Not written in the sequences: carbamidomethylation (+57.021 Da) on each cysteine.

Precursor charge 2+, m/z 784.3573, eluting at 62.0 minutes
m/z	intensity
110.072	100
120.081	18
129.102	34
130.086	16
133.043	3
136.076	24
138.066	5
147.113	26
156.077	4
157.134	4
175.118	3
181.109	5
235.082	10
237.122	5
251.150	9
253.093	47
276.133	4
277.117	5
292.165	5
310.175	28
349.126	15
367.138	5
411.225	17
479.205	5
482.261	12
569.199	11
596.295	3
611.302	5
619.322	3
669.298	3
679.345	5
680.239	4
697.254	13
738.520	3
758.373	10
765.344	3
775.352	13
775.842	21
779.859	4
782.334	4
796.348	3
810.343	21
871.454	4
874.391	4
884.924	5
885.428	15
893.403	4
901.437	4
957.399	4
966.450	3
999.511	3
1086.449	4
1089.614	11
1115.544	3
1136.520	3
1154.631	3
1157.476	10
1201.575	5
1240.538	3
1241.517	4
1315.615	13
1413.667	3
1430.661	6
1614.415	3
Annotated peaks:
- 147.113: y_1 +K
- 310.175: y_2 +Y
- 411.225: y_3 +T
- 482.261: y_4 +A
- 611.302: y_5 +E
- 758.373: y_6 +F
- 871.454: y_7 +I
- 999.511: y_8 +Q
- 1201.575: y_10 +SD
- 1315.615: y_11 +N
- 1430.661: y_12 +D
- 253.093: b_2 +HD
- 367.138: b_3 +N
- 569.199: b_5 +SD
- 697.254: b_6 +Q
- 349.126: b_6^2
- 810.343: b_7 +I
- 957.399: b_8 +F
- 479.205: b_8^2
- 1086.449: b_9 +E
- 1157.476: b_10 +A
- 129.102: y_1-H2O
- 130.086: y_1-NH3
- 292.165: y_2-H2O
- 235.082: b_2-H2O
- 1240.538: b_11-H2O
- 1241.517: b_11-NH3
- 775.352: prec-H2O^2
- 775.842: prec-NH3^2
- 277.117: internal-FE
- 110.072: immonium H
- 120.081: immonium F
- 136.076: immonium Y
Possible identities:
* HDNSDQIFEATYK: 99%
Formula: C68H98N18O25
Monoisotopic mass: 1566.6951 Da
Share of listed intensity explained: 79%
Cleavages seen: 11 of 12
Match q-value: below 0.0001
From protein: Arsenite methyltransferase (NEMVEDRAFT_v1g98842, A7RZM6)
Location: 262-274
Taxon: Nematostella vectensis
Order not fixed by the main ion series: S4-D5

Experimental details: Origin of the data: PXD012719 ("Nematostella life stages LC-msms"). This sample is of Nematostella vectensis origin. Digested with trypsin. The instrument was Q Exactive, and the fragmentation method was HCD.